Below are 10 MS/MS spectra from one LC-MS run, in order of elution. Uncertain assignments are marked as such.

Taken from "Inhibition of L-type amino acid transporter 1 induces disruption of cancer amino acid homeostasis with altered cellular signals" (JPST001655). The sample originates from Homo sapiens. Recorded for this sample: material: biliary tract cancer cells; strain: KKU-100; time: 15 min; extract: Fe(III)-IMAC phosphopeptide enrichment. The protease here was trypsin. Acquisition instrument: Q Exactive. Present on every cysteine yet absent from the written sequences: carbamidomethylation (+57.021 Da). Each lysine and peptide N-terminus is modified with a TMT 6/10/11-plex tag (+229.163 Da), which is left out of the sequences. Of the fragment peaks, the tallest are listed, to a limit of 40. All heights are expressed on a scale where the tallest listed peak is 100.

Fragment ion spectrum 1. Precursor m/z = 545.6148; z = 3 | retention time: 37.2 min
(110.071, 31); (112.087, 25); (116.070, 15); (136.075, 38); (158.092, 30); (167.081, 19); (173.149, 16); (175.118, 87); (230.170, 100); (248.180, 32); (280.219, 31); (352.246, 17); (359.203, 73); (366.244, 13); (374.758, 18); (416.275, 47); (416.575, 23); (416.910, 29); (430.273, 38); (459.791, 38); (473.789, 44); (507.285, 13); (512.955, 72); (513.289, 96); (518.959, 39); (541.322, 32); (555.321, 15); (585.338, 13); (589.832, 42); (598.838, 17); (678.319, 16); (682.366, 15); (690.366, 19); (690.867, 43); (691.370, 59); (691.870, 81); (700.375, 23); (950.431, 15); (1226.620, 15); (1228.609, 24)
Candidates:
- KSGQSYS[Phospho]PSR 0.99
Modified residues: phosphorylation on S7
Bonds covered: 6 of 9
Protein: ATPase WRNIP1 (WRNIP1, Q96S55)
Residues: 464-473
Order taken from the database: K1-G3, P8-S9
Identified fragments: 112.09 R-17 immonium | 136.08 Y immonium | 158.09 y1-17 | 175.12 y1 | 230.17 tag ion | 359.20 y3 | 366.24 b3(2+) | 430.27 b4(2+) | 473.79 b5(2+) | 512.96 precursor-98(3+) | 513.29 precursor-98(3+) M+1 | 555.32 b6(2+) | 589.83 b7-98(2+) | 678.32 y6-98 | 950.43 y9-98

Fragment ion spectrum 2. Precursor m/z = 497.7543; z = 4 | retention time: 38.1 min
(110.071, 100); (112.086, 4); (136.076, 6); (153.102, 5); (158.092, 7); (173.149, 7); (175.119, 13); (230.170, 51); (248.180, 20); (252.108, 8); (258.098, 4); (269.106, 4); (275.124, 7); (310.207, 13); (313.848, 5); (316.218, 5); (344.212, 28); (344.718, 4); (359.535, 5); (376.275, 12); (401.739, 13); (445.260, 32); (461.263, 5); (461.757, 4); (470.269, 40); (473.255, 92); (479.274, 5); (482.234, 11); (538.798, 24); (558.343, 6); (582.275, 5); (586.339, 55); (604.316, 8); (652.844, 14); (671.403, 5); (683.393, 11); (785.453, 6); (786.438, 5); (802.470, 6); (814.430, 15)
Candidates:
- NELPMHHNS[Phospho]SRK 0.80
- NELPMHHNSS[Phospho]RK 0.15
The peaks do not settle the modification site.
Protein: Centromere protein C (CENPC, Q03188)
Residues: 548-559
Identified fragments under the best match: 110.07 H immonium | 112.09 R-17 immonium | 230.17 tag ion | 252.11 int(HN) | 269.11 int(MH) | 275.12 int(HH) | 310.21 y3(2+) | 316.22 a1 | 344.21 b1 | 344.72 y4-98(2+) | 376.28 y1 | 401.74 y5-98(2+) | 445.26 a2 | 470.27 y6-98(2+) | 473.26 b2 | 538.80 y7-98(2+) | 558.34 a3 | 586.34 b3 | 604.32 y8-98(2+) | 652.84 y9-98(2+) | 683.39 b4 | 786.44 a5 | 802.47 y5-98 | 814.43 b5

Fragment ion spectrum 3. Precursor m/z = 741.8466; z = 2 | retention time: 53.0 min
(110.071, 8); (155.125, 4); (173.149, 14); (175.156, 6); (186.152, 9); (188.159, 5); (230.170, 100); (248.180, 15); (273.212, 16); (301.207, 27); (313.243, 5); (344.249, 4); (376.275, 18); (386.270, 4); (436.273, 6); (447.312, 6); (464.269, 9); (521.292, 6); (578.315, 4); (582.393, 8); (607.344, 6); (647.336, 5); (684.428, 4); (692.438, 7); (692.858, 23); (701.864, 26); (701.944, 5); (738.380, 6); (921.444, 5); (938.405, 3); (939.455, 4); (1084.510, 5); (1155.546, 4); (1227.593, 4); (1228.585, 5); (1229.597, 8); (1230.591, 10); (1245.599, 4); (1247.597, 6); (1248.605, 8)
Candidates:
- AYGGS[Phospho]MCAK 0.99
Modified residues: phosphorylation on S5
Bonds covered: 8 of 8
Protein: Large ribosomal subunit protein eL34 (RPL34, P49207)
Residues: 77-85
Order taken from the database: none
Identified fragments: 230.17 tag ion | 273.21 a1 | 301.21 b1 | 376.28 y1 | 436.27 a2 | 447.31 y2 | 464.27 b2 | 521.29 b3 | 578.32 b4 | 607.34 y3 | 647.34 b5-98 | 692.86 precursor-98(2+) | 738.38 y4 | 921.44 y7-98 | 938.41 b7-98 | 1084.51 y8-98

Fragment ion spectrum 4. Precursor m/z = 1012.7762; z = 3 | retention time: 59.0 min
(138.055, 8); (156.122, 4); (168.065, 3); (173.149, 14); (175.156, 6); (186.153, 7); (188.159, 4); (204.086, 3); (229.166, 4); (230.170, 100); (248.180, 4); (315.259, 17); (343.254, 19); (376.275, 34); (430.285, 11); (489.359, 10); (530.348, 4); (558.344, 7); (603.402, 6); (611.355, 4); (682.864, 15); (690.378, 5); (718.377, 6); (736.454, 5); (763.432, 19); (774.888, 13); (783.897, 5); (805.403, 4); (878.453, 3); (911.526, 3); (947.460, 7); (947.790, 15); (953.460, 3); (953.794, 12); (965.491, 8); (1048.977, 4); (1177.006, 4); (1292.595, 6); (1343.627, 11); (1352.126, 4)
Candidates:
- LSQCSSKDS[Phospho]DS[Phospho]EESDCNIK 0.85
- LSQCSSKDS[Phospho]DSEES[Phospho]DCNIK 0.05
The peaks do not settle the modification site.
Modified residues: phosphorylation on S9 and phosphorylation on S11
Bonds covered: 12 of 18
Protein: Exonuclease 1 (EXO1, Q9UQ84)
Residues: 692-710
Order taken from the database: S6-D8, S9-E13
Identified fragments under the best match: 230.17 tag ion | 315.26 a1 | 343.25 b1 | 376.28 y1 | 430.29 b2 | 489.36 y2 | 530.35 a3 | 558.34 b3 | 603.40 y3 | 682.86 b8(2+) | 690.38 a4 | 718.38 b4 | 763.43 y4 | 774.89 b10-98(2+) | 805.40 b5 | 878.45 y5 | 965.49 y6 | 1292.60 y9-98

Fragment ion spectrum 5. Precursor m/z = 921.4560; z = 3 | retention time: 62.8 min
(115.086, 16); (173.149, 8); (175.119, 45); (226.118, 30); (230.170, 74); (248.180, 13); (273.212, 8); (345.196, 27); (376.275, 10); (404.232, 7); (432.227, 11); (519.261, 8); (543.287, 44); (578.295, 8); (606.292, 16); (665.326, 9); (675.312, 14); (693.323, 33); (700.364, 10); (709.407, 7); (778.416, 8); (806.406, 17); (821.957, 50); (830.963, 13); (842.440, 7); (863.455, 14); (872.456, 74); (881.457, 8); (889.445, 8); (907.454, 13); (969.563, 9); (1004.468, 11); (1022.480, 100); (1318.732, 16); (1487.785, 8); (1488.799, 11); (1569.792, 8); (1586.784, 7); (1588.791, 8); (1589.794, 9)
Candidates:
- DSSSSLTDPQVSYVKS[Phospho]PAAER 0.98
Modified residues: phosphorylation on S16
Bonds covered: 10 of 20
Protein: FERM, ARHGEF and pleckstrin domain-containing protein 2 (FARP2, O94887)
Residues: 424-444
Order taken from the database: P9-S16, P17-E20
Identified fragments: 175.12 y1 | 226.12 int(PQ) | 230.17 tag ion | 345.20 b1 | 404.23 a2 | 432.23 b2 | 519.26 b3 | 543.29 y5 | 578.30 a4 | 606.29 b4 | 665.33 a5 | 675.31 b5-18 | 693.32 b5 | 709.41 y11-98(2+) | 778.42 a6 | 806.41 b6 | 821.96 y13-98(2+) | 889.45 b7-18 | 907.45 b7 | 969.56 y7-98 | 1004.47 b8-18 | 1022.48 b8 | 1318.73 y10-98

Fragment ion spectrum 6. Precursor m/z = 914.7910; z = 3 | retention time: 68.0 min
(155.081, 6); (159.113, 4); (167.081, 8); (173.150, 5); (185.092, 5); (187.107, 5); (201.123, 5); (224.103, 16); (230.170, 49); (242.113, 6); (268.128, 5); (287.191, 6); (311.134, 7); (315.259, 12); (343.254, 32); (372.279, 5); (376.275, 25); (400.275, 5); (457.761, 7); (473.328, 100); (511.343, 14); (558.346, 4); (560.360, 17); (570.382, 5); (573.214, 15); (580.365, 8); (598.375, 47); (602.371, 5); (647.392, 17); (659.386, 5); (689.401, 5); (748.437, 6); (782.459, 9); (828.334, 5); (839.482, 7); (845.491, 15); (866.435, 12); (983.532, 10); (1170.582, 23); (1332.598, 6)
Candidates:
- LPASPSGSEDLSSVSSS[Phospho]PTSSPK 0.65
- LPASPSGSEDLSSVS[Phospho]SSPTSSPK 0.10
- LPASPSGSEDLSSVSS[Phospho]SPTSSPK 0.10
- LPASPSGSEDLSS[Phospho]VSSSPTSSPK 0.05
The peaks do not settle the modification site.
Protein: KAT8 regulatory NSL complex subunit 3 (KANSL3, Q9P2N6)
Residues: 520-542
Identified fragments under the best match: 159.11 int(SV-28) | 167.08 int(SP-18) | 185.09 int(SP) | 187.11 int(SV) | 201.12 int(LS) | 224.10 int(PSG-18) | 230.17 tag ion | 242.11 int(PSG) | 315.26 a1 | 343.25 b1 | 376.28 y1 | 457.76 y7-98(2+) | 473.33 y2 | 511.34 b3 | 560.36 y3 | 570.38 a4 | 573.21 int(PSGSED) | 580.37 b4-18 | 598.38 b4 | 647.39 y4 | 748.44 y5 | 782.46 b6 | 839.48 b7 | 845.49 y6 | 1170.58 b10

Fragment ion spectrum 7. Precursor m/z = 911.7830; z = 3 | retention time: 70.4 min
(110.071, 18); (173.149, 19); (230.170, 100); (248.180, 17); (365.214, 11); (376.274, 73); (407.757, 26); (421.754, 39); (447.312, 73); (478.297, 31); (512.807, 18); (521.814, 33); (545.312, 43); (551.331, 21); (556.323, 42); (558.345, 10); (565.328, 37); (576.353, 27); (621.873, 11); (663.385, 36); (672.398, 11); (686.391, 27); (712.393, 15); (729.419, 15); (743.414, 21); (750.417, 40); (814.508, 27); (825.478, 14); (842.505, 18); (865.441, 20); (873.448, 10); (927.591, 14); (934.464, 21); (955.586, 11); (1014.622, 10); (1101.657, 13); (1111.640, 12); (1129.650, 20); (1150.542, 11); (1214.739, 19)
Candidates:
- RASQGLLSSIENSES[Phospho]DSSEAK 0.95
- RASQGLLSSIENS[Phospho]ESDSSEAK 0.05
The peaks do not settle the modification site.
Modified residues: phosphorylation on S15
Bonds covered: 15 of 20
Protein: Telomere-associated protein RIF1 (RIF1, Q5UIP0)
Residues: 1540-1560
Order taken from the database: R1-Q4, S13-S15
Identified fragments under the best match: 230.17 tag ion | 365.21 b5(2+) | 376.27 y1 | 421.75 b6(2+) | 447.31 y2 | 478.30 b7(2+) | 512.81 b8-18(2+) | 521.81 b8(2+) | 556.32 b9-18(2+) | 558.35 y3-18 | 565.33 b9(2+) | 576.35 y3 | 621.87 b10(2+) | 663.39 y4 | 672.40 b4 | 686.39 b11(2+) | 712.39 b5-17 | 729.42 b5 | 743.41 b12(2+) | 750.42 y5 | 814.51 a6 | 825.48 b6-17 | 842.51 b6 | 865.44 y6 | 927.59 a7 | 934.46 y7-98 | 955.59 b7 | 1101.66 a9 | 1111.64 b9-18 | 1129.65 b9 | 1150.54 y9-98

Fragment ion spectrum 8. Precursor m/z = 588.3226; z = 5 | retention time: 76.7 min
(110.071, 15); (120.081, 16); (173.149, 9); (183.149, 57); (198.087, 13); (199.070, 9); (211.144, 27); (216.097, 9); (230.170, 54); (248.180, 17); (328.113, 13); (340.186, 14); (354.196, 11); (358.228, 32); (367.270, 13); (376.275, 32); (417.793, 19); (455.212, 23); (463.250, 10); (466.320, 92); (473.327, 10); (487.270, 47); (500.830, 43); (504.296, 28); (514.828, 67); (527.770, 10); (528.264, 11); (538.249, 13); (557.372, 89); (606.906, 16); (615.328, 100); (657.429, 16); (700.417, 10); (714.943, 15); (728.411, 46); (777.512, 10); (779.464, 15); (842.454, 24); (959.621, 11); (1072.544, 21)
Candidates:
- QEQINTEPLEDTVLS[Phospho]PTKK 0.99
Modified residues: phosphorylation on S15
Bonds covered: 10 of 18
Protein: DNA-directed RNA polymerase I subunit RPA34 (POLR1G, O15446)
Residues: 271-289
Order taken from the database: T6-E7, P8-S15
Identified fragments: 183.15 int(PL-28) | 198.09 int(NT-18) | 211.14 int(PL) | 216.10 int(NT) | 230.17 tag ion | 340.19 int(EPL) | 358.23 b1 | 367.27 y2(2+) | 376.28 y1 | 417.79 y3(2+) | 455.21 int(PLED) | 466.32 y4(2+) | 487.27 b2 | 500.83 y5-98(2+) | 557.37 y6-98(2+) | 606.91 y7-98(2+) | 615.33 b3 | 657.43 y8-98(2+) | 700.42 a4 | 714.94 y9-98(2+) | 728.41 b4 | 779.46 y10-98(2+) | 842.45 b5 | 1072.54 b7

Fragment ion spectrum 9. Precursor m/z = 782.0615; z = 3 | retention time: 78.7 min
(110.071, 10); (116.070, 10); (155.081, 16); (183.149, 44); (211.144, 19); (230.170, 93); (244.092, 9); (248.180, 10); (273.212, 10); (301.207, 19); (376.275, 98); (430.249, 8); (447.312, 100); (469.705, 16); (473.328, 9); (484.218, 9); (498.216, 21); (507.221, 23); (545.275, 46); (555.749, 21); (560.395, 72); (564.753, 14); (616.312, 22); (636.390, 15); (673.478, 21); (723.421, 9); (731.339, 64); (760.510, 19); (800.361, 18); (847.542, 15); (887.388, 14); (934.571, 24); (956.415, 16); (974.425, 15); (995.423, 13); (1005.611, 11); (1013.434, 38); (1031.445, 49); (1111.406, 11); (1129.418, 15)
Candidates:
- AEDADS[Phospho]SSGPLASSSLLAK 0.60
- AEDADSS[Phospho]SGPLASSSLLAK 0.30
- AEDADSSS[Phospho]GPLASSSLLAK 0.05
The peaks do not settle the modification site.
Protein: DNA excision repair protein ERCC-6 (ERCC6, Q03468)
Residues: 1374-1392
Identified fragments under the best match: 155.08 int(GP) | 183.15 int(PL-28) | 211.14 int(PL) | 230.17 tag ion | 273.21 a1 | 301.21 b1 | 376.28 y1 | 430.25 b2 | 447.31 y2 | 545.28 b3 | 560.40 y3 | 616.31 b4 | 673.48 y4 | 731.34 b5 | 760.51 y5 | 800.36 b6-98 | 847.54 y6 | 887.39 b7-98 | 934.57 y7 | 974.43 b8-98 | 1005.61 y8 | 1031.45 b9-98 | 1111.41 b9-18 | 1129.42 b9

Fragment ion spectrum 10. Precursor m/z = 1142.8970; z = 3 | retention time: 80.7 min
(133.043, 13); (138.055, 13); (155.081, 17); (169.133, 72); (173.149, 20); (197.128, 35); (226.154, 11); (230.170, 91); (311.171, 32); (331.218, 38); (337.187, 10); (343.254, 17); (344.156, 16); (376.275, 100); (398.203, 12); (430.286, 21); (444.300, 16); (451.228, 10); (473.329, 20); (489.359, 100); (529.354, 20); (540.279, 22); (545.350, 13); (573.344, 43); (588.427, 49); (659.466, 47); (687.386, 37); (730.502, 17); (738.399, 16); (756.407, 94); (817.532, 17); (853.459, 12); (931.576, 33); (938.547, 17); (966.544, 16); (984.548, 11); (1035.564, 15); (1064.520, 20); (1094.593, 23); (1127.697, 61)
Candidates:
- TLENS[Phospho]PISSCDTSDTEGPVPVNSAAVLK 0.98
Modified residues: phosphorylation on S5
Bonds covered: 13 of 27
Protein: Actin filament-associated protein 1 (AFAP1, Q8N556)
Residues: 675-702
Order taken from the database: S5-I7, S8-V19, P20-V21
Identified fragments: 133.04 C(cam) immonium | 155.08 int(GP) | 169.13 int(PV-28) | 197.13 int(PV) | 230.17 tag ion | 311.17 int(PVN) | 331.22 b1 | 344.16 int(NSAA) | 376.28 y1 | 398.20 int(PVNS) | 444.30 b2 | 489.36 y2 | 540.28 int(PVNSAA) | 545.35 a3 | 573.34 b3 | 588.43 y3 | 659.47 y4 | 687.39 b4 | 730.50 y5 | 756.41 b5-98 | 817.53 y6 | 853.46 b6-98 | 931.58 y7 | 966.54 b7-98 | 1064.52 b7 | 1127.70 y9